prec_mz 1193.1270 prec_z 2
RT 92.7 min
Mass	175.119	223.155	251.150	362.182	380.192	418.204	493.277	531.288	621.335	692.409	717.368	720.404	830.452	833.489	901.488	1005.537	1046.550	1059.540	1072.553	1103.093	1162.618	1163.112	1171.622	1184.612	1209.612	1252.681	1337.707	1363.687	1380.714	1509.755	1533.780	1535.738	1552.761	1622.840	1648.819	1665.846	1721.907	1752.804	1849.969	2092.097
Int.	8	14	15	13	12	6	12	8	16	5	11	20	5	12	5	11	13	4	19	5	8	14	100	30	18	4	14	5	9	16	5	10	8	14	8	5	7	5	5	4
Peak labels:
175.12,y1 +R
418.20,y3 +NE
531.29,y4 +L
717.37,y5 +W
830.45,y6 +L
901.49,y7 +A
1072.55,y9 +GN
1209.61,y10 +H
1380.71,y11 +K[Carbamyl]
1552.76,y13 +GD
1665.85,y14 +L
251.15,b2 +HI
380.19,b3 +E
493.28,b4 +I
621.34,b5 +Q
720.40,b6 +V
833.49,b7 +L
1005.54,b9 +GD
1363.69,y11-17
1535.74,y13-17
1648.82,y14-17
1059.54,y18-17^2
362.18,b3-18
223.16,a2
692.41,a6
1184.61,precursor-17^2
Proposed peptide: HIEIQVLGDK[Carbamyl]HGNALWLNER
P(correct): 0.90
Formula: C105H165N33O31
Calculated monoisotopic mass: 2384.2349 Da
Bond coverage: 15 of 19
Protein's organism: Homo sapiens

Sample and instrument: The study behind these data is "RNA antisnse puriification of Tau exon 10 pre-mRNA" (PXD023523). Taxon: Homo sapiens. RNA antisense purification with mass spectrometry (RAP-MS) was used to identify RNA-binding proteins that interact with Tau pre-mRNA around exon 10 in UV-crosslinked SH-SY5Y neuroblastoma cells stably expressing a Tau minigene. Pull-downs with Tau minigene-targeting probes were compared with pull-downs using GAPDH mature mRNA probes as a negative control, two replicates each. Sample details: strain: SH-SY5Y; material: cells; genotype: stably expressing Tau minigene; treatment: Tau minigene pre-mRNA probe pull-down; extract: RNA antisense purification after UV crosslinking. Digestion protease: trypsin. Instrument = Q Exactive HF; fragmentation = HCD.